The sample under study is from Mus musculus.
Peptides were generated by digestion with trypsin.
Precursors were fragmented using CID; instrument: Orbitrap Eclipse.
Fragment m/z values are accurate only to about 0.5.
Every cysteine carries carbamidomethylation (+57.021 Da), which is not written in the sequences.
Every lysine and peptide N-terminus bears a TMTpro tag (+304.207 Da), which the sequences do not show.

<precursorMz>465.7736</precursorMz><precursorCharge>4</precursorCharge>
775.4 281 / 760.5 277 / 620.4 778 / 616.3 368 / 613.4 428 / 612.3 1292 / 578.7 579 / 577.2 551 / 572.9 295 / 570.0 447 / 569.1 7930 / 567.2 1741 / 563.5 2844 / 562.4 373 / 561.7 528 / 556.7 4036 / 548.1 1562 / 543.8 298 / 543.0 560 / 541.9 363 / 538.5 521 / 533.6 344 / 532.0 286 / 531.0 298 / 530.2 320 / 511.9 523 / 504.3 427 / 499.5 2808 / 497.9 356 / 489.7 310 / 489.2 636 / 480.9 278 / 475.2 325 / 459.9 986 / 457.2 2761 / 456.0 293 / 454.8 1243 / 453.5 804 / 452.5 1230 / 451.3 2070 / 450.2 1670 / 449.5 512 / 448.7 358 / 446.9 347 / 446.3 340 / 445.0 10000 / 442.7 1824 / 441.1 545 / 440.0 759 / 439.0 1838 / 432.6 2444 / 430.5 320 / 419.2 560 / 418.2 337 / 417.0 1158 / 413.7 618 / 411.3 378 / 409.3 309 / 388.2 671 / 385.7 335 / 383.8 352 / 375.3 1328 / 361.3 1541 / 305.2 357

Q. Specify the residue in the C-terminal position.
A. K, lysine.

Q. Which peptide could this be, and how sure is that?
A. FCHNNKK (confidence 99%)

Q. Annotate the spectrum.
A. 375.3 b3(2+) | 432.6 b4(2+) | 442.7 y2(2+) | 451.3 y1 | 499.5 y3(2+) | 556.7 y4(2+) | 612.3 b2 | 613.4 b2 13C

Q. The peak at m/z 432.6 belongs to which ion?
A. The peak at m/z 432.6 is assigned to b4(2+), which represents the first 4 residues (FCHN), charge 2+.

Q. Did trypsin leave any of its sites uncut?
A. Yes, 1; the enzyme did not cut after K6.

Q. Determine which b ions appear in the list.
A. b2, b3 and b4.